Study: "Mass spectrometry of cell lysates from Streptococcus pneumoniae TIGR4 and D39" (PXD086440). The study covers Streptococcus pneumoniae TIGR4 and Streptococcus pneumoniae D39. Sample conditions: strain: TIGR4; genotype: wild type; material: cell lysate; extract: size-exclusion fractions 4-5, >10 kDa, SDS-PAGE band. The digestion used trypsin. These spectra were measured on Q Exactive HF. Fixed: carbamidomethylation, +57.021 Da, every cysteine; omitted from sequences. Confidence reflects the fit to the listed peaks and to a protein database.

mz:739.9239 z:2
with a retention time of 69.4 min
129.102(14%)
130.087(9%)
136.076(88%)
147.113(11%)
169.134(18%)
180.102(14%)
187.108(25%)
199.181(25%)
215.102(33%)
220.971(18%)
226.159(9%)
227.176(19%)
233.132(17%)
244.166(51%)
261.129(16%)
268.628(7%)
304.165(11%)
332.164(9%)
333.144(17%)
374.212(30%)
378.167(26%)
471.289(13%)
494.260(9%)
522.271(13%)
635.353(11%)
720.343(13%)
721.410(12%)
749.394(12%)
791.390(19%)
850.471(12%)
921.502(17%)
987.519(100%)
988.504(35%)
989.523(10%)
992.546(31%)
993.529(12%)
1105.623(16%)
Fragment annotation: 129.102 (y1-H2O) | 130.087 (y1-NH3) | 147.113 (y1) | 199.181 (a2) | 227.176 (b2) | 244.166 (y2) | 332.164 (int M(+15.99)LA) | 374.212 (b3) | 471.289 (y4) | 850.471 (y7) | 921.502 (y8) | 992.546 (y9) | 1105.623 (y10)
Possible sequences:
1. ILM(+15.99)LAAEHILNPK - 0.99
Mods: oxidation on M3
Elemental formula: C67H115N17O18S
Monoisotopic mass: 1477.8327 Da
Precursor error: +0.4 ppm
Intensity explained: 32%
Bond coverage: 8 of 12
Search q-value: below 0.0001
Protein match: DNA-directed RNA polymerase subunit beta' (rpoC, Q04IK7)
Position in protein: 472-484
Organism: Streptococcus pneumoniae
Measured neutral mass: 1477.833 Da
Order taken from the database: E7-I9, L10-N11